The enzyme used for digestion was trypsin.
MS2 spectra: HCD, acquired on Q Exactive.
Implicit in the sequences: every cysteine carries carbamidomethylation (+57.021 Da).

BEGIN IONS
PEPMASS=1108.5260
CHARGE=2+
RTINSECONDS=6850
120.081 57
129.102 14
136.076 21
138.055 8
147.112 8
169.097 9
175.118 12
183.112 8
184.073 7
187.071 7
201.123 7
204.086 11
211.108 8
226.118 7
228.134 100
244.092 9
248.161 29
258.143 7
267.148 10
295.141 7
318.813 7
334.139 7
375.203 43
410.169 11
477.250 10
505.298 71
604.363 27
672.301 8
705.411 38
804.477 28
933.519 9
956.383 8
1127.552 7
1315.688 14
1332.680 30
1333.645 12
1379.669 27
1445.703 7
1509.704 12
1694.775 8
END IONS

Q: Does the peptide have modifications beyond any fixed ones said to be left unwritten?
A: Yep: oxidation on M10.

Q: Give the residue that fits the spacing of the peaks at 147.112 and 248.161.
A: The observed gap, 101.049, agrees with the residue mass of threonine (T), 101.048.

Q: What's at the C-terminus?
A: K, that is, lysine.

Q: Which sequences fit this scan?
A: {"LNFFDAEGNM(ox)QEVTVGSLTK": "99%"}

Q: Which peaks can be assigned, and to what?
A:
* 120.081 = immonium F
* 129.102 = y(1)-H2O+
* 147.112 = y(1)+
* 183.112 = int. VT-H2O
* 187.071 = int. DA
* 201.123 = int. VT
* 211.108 = b(2)-NH3+
* 228.134 = b(2)+
* 248.161 = y(2)+
* 258.143 = int. TVG
* 267.148 = int. FF-CO
* 295.141 = int. FF
* 334.139 = int. FDA
* 375.203 = b(3)+
* 410.169 = int. FFD
* 505.298 = y(5)+
* 604.363 = y(6)+
* 705.411 = y(7)+
* 804.477 = y(8)+
* 933.519 = y(9)+
* 1379.669 = y(13)+
* 1694.775 = y(16)+

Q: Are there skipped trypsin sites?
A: No site was missed.

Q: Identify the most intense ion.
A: Ion b(2)+ is the peak at m/z 228.134: the first 2 residues (LN), charge 1+.

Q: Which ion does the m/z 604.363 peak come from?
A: Identity of m/z 604.363: y(6)+ - the last 6 residues (VGSLTK), charge 1+.

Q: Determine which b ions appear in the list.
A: b2 and b3.